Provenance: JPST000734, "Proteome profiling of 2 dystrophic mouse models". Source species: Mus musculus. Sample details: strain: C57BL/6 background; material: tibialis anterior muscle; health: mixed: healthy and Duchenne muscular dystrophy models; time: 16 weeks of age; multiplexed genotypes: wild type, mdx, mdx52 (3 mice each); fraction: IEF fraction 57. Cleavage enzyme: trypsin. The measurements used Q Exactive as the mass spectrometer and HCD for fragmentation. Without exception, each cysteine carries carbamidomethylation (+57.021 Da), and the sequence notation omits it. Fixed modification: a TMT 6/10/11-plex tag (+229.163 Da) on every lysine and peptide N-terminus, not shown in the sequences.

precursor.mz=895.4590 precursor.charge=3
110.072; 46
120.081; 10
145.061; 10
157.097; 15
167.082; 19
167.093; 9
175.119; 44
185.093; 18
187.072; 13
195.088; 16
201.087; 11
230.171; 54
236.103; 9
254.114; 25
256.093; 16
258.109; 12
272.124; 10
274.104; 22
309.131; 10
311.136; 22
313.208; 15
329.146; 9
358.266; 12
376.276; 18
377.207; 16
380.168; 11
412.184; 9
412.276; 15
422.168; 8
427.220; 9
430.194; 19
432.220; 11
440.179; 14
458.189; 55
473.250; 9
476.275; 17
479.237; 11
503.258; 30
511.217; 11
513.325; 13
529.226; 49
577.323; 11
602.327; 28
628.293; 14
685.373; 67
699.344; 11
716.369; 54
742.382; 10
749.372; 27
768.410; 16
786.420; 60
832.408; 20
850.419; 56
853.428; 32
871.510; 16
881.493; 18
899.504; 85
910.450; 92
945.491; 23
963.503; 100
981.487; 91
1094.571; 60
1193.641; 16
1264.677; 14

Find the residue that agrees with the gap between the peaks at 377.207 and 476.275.
The gap comes to 99.068. The residue that fits is valine (V), residue mass 99.068.

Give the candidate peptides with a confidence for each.
M(+15.99)VTGDTLPSSGEAVLAGHNVAQER, confident, 99%

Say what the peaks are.
| m/z | ion |
|---|---|
| 110.072 | immonium H |
| 145.061 | SG internal |
| 157.097 | PS-28 internal |
| 167.082 | PS-18 internal |
| 167.093 | GH-28 internal |
| 175.119 | y1 |
| 185.093 | PS internal |
| 187.072 | GE internal |
| 195.088 | GH internal |
| 201.087 | EA internal |
| 230.171 | whole tag |
| 254.114 | PSS-18 internal |
| 256.093 | TGD-18 internal |
| 258.109 | QE internal |
| 272.124 | PSS internal |
| 274.104 | TGD internal |
| 309.131 | GHN internal |
| 311.136 | AQE-18 internal |
| 329.146 | AQE internal |
| 377.207 | b1 |
| 380.168 | AGHN internal |
| 412.276 | b2-64 |
| 427.220 | y7^2+ |
| 432.220 | y3 |
| 458.189 | PSSGE internal |
| 476.275 | b2 |
| 503.258 | y4 |
| 513.325 | b3-64 |
| 529.226 | PSSGEA internal |
| 577.323 | b3 |
| 602.327 | y5 |
| 685.373 | b5-64 |
| 699.344 | y6-17 |
| 716.369 | y6 |
| 749.372 | b5 |
| 786.420 | b6-64 |
| 832.408 | b6-18 |
| 850.419 | b6 |
| 853.428 | y7 |
| 899.504 | b7-64 |
| 910.450 | y8 |
| 945.491 | b7-18 |
| 963.503 | b7 |
| 981.487 | y9 |
| 1094.571 | y10 |
| 1193.641 | y11 |
| 1264.677 | y12 |

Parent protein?
ATP-binding cassette sub-family A member 7 (Abca7, Q91V24), residues 1853 to 1876.

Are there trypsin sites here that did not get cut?
No, none.

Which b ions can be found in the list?
b1, b2, b3, b5, b6 and b7.

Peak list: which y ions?
y1, y3, y4, y5, y6, y7, y8, y9, y10, y11 and y12.